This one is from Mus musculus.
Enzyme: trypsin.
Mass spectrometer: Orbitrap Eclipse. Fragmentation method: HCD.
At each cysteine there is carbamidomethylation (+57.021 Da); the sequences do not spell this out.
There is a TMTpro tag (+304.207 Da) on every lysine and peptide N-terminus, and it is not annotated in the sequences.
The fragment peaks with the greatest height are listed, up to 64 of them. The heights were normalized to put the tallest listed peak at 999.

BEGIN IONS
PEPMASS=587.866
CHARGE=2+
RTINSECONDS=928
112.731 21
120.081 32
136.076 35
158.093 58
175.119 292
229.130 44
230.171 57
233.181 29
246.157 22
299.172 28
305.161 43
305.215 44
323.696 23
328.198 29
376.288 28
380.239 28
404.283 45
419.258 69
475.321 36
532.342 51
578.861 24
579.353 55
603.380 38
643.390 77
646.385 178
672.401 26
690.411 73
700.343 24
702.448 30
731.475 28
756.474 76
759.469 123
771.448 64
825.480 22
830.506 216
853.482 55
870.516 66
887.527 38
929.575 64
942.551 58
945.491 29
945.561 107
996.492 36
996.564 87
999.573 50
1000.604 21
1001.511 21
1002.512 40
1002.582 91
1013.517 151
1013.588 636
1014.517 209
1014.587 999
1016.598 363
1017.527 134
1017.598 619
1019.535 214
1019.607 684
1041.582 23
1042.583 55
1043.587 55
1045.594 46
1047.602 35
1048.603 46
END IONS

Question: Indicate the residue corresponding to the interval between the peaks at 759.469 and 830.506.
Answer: Gap of 71.037 observed, consistent with residue mass 71.037 for alanine (A).

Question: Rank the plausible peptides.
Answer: NLGGLAVAR [99%]

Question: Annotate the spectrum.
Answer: 175.119 -> y1; 246.157 -> y2; 643.390 -> y7; 756.474 -> y8; 419.258 -> b1; 532.342 -> b2; 646.385 -> b4; 759.469 -> b5; 830.506 -> b6; 929.575 -> b7; 1000.604 -> b8; 158.093 -> y1-17; 229.130 -> y2-17; 328.198 -> y3-17; 731.475 -> a5; 578.861 -> p-18^2; 579.353 -> p-17^2; 305.215 -> tag ion

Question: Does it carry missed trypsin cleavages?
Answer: Count: 0.

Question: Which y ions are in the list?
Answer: y1, y2, y7 and y8.

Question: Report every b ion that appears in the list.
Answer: b1, b2, b4, b5, b6, b7 and b8.

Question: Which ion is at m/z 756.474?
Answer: m/z 756.474 is identified as y8, representing the last 8 residues (LGGLAVAR), charge 1+.